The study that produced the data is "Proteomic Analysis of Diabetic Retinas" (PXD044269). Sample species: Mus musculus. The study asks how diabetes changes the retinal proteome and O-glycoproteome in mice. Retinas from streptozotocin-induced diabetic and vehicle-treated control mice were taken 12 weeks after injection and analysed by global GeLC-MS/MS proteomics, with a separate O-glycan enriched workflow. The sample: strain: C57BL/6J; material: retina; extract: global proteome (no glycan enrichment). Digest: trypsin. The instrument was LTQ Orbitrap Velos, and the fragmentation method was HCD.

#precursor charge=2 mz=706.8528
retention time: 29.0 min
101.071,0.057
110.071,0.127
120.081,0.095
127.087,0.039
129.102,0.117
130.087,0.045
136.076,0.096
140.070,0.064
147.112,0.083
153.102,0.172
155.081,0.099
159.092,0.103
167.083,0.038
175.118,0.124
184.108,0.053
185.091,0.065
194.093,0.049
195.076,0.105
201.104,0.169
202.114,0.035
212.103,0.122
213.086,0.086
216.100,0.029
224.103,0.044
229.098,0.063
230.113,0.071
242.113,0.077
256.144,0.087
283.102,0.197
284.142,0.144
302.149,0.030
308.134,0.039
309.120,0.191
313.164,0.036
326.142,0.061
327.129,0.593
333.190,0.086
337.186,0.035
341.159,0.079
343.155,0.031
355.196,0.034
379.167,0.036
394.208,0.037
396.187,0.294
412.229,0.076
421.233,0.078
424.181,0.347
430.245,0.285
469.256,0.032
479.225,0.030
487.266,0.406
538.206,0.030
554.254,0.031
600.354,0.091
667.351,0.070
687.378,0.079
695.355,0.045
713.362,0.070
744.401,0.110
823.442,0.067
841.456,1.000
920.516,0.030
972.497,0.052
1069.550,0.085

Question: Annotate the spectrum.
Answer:
841.456  y8
327.129  b3-NH3
487.266  y4
424.181  b4-NH3
430.245  y3
201.104  internal PM-CO
212.103  b2-H2O
129.102  y1-H2O
744.401  y7
159.092  imm(W)
155.081  internal PG
600.354  y5
213.086  b2-NH3
333.190  y2
1069.550  y10
147.112  y1
687.378  y6
341.159  internal GPW
421.233  y8++
242.113  internal PGS
412.229  y8-H2O++
230.113  b2
823.442  y8-H2O
229.098  internal PM
326.142  b3-H2O
101.071  a1
972.497  y9
130.087  y1-NH3
224.103  internal PGS-H2O
127.087  internal PG-CO
355.196  internal PGSL
469.256  y4-H2O

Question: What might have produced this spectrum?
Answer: QTNPMPGSLGPWK 99%